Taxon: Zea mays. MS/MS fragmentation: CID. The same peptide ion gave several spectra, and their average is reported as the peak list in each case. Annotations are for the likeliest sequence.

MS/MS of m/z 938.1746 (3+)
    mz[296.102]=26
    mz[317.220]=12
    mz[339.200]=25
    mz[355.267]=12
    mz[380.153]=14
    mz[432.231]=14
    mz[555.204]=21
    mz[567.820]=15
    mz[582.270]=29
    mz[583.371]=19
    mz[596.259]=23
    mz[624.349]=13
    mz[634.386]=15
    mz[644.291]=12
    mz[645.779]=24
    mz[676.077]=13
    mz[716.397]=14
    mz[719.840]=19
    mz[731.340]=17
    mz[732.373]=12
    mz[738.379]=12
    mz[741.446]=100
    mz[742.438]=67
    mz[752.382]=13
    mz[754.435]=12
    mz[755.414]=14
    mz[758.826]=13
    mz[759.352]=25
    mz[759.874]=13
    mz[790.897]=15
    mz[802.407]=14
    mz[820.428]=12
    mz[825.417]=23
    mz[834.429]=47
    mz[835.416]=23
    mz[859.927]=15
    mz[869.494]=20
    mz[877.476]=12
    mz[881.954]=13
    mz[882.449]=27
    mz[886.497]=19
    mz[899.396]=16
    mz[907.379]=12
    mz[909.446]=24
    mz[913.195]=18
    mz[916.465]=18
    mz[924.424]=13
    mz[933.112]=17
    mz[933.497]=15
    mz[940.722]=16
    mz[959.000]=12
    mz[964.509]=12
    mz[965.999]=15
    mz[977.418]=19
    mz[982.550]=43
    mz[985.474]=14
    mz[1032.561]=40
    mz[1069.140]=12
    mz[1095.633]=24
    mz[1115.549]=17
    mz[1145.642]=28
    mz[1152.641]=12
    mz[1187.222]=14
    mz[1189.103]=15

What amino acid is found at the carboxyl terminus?
Lysine (K).

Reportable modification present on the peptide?
None to report.

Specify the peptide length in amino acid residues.
Peptide length = 27 residues.

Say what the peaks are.
y3 +AVK 317.220, y4 +D 432.231, y7 +PLV 741.446, y8 +Q 869.494, y9 +Y 1032.561, y10 +L 1145.642, y13(2+) +DQS 738.379, y14(2+) +Q 802.407, y21(2+) 1115.549, b6 583.371, b8 +GN 754.435, b10 +EV 982.550, b11 +L 1095.633, b12 +G 1152.641, int QPL 339.200, y7 iso1 742.438

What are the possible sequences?
  IVGITVGNEVLGGQDQSLYQPLVDAVK 0.99